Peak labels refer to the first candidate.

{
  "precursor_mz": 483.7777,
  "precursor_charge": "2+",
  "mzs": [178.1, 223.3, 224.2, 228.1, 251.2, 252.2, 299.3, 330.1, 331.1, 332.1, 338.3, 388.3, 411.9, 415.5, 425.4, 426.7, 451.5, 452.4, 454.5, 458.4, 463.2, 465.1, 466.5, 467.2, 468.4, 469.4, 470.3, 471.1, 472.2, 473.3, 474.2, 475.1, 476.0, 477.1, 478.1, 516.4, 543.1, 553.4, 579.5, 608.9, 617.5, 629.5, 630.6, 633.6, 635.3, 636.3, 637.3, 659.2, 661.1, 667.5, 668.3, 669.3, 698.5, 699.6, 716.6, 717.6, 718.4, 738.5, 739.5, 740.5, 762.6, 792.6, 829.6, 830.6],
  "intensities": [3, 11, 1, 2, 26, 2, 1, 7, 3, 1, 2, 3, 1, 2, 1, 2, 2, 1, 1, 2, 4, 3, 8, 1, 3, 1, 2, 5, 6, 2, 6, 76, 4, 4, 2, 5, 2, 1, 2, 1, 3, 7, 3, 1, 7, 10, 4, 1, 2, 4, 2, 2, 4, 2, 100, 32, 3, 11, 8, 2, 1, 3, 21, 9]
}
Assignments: 223.3 a2; 251.2 b2; 338.3 b3; 388.3 y3; 475.1 precursor-H2O(2+); 516.4 y4; 629.5 y5; 630.6 y5 13C; 698.5 y6-H2O; 716.6 y6; 717.6 y6 13C; 792.6 b7; 829.6 y7; 830.6 y7 13C
Proposed sequence: HLSIQNVR
Reliability: 0.99
PTMs: none; Formula: C41H71N15O12; Mass error: +0.2 ppm; Explained intensity: 66%; Cleavages seen: 6 of 7; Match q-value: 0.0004; Order not fixed by the main ion series: N6-V7

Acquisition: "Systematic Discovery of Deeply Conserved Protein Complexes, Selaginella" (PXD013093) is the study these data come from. The sample material stems from Selaginella moellendorffii. Recorded for this sample: run type: fraction series; material: green tissue; extract: native protein extract, size exclusion chromatography; fraction: SEC fraction 06. Digestion: trypsin. Mass spectrometer used: Orbitrap Fusion Lumos. Fragment masses are of low resolution, good to about 0.5 m/z.